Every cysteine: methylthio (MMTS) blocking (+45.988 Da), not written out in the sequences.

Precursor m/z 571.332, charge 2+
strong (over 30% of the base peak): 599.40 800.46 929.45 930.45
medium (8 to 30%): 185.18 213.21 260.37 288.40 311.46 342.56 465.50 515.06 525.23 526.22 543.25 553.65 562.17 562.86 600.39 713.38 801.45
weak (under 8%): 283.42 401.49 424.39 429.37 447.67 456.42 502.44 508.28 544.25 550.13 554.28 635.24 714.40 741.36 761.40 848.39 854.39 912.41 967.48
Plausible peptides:
- LVESNPTLLR - firm, 99%
PTMs: none; Calculated monoisotopic mass: 1140.6503 Da; Bond coverage: 9 of 9; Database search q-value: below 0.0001; Measured neutral mass: 1140.649 Da; Residues the ladder does not order: none
Peak assignments: 288.40 is y2; 502.44 is y4; 599.40 is y5; 713.38 is y6; 800.46 is y7; 929.45 is y8; 465.50 is y8²⁺; 515.06 is y9²⁺; 213.21 is b2; 429.37 is b4; 543.25 is b5; 741.36 is b7; 854.39 is b8; 967.48 is b9; 912.41 is y8-NH3; 456.42 is y8-H2O²⁺; 525.23 is b5-H2O; 185.18 is a2; 562.17 is parent-H2O²⁺; 526.22 is b5-H2O iso1; 544.25 is b5 iso1; 600.39 is y5 iso1; 714.40 is y6 iso1; 801.45 is y7 iso1; 930.45 is y8 iso1

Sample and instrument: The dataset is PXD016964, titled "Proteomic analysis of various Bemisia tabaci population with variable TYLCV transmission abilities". Sample source (organism): Bemisia tabaci. Conditions of this sample: material: whole adult insects; medium: cotton seedlings. Proteolysis: trypsin. Data acquired on LTQ Orbitrap Velos. Expect fragment mass errors of up to 0.5 m/z.